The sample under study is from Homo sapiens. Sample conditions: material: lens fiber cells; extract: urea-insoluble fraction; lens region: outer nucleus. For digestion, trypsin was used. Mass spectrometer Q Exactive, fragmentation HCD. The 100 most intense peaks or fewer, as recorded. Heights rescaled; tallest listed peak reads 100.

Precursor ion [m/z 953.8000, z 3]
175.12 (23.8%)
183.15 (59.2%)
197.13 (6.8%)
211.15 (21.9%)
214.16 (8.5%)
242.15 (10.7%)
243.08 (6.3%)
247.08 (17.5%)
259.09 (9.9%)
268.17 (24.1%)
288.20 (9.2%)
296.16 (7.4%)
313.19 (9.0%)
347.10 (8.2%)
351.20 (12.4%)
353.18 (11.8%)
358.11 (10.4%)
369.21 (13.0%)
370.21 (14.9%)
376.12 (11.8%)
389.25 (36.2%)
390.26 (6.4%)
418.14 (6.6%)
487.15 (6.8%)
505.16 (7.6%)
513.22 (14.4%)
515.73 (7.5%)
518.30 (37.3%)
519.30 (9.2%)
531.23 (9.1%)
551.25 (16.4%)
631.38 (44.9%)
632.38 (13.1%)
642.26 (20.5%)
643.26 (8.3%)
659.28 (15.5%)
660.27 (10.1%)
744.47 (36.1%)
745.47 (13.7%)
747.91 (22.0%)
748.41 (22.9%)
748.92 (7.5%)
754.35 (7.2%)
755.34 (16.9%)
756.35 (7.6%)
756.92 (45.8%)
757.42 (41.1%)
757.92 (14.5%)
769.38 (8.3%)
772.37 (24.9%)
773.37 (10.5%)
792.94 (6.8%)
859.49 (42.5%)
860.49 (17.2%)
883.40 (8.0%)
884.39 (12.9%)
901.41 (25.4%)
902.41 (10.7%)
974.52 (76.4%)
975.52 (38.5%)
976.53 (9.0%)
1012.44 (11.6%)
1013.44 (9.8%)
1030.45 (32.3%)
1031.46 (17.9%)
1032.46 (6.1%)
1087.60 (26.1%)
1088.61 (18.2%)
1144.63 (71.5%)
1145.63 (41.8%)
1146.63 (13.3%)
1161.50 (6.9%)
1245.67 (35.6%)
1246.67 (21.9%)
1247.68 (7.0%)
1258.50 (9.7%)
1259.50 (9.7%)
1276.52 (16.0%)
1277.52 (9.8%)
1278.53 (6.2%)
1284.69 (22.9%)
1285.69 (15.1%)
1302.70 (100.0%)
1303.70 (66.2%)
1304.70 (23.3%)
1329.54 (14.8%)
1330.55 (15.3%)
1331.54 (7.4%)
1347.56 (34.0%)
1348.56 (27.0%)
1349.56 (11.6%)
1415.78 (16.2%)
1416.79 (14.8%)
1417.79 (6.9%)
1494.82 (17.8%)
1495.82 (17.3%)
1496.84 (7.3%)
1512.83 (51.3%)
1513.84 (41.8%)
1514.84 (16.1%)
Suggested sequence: QLAGC[Carbamidomethyl]ELEQ[Deamidated]MDAPIGTGLDDILETIR
Match confidence: 0.99
Other contenders: none
Elemental formula: C120H199N31O45S2 | Theoretical neutral mass: 2858.3678 Da | Intensity explained: 94% | Backbone bonds with an ion: 23 of 25 | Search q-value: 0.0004 | Protein match: Phakinin (BFSP2, Q13515) | Protein positions: 251-276 | Species: Homo sapiens | Measured neutral mass: 2858.378 Da
Fragment ions:
1302.70  y12
974.52  y8
1144.63  y10
1303.70  y12 isotope
183.15  int. PI-CO
1512.83  y14
756.92  y14++
631.38  y5
859.49  y7
1145.63  y10 isotope
1513.84  y14 isotope
757.42  y14++ isotope
975.52  y8 isotope
518.30  y4
389.25  y3
744.47  y6
1245.67  y11
1347.56  b12
1030.45  b9
1348.56  b12 isotope
1087.60  y9
901.41  b8
772.37  b7
268.17  int. PIG
175.12  y1
1304.70  y12 2nd isotope
1284.69  y12-H2O
748.41  y14-H2O++ isotope
747.91  y14-H2O++
211.15  int. PI
1246.67  y11 isotope
642.26  b6-NH3
1088.61  y9 isotope
1031.46  b9 isotope
1494.82  y14-H2O
247.08  int. MD
1495.82  y14-H2O isotope
860.49  y7 isotope
755.34  b7-NH3
1415.78  y13
1514.84  y14 2nd isotope
1276.52  b11
659.28  b6
1330.55  b12-H2O isotope
1285.69  y12-H2O isotope
370.21  b4
1329.54  b12-H2O
1416.79  y13 isotope
757.92  y14++ 2nd isotope
513.22  b5-NH3
745.47  y6 isotope
1146.63  y10 2nd isotope
632.38  y5 isotope
369.21  int. PIGT
884.39  b8-NH3
353.18  b4-NH3
376.12  int. Q[Deamidated]MD
1349.56  b12 2nd isotope
1012.44  b9-H2O
242.15  b2
902.41  b8 isotope
773.37  b7 isotope
259.09  int. EQ[Deamidated]
1277.52  b11 isotope
1259.50  b11-NH3
288.20  y2
519.30  y4 isotope
313.19  b3
976.53  y8 2nd isotope
214.16  a2
643.26  b6-NH3 isotope
347.10  int. GC[Carbamidomethyl]E
883.40  b8-H2O
505.16  int. EQ[Deamidated]MD
756.35  b7-NH3 isotope
748.92  y14-H2O++ 2nd isotope
1331.54  b12-H2O 2nd isotope
296.16  b3-NH3
1496.84  y14-H2O 2nd isotope
754.35  b7-H2O
1247.68  y11 2nd isotope
1161.50  b10
1417.79  y13 2nd isotope
418.14  int. AGC[Carbamidomethyl]E
390.26  y3 isotope
1278.53  b11 2nd isotope
1032.46  b9 2nd isotope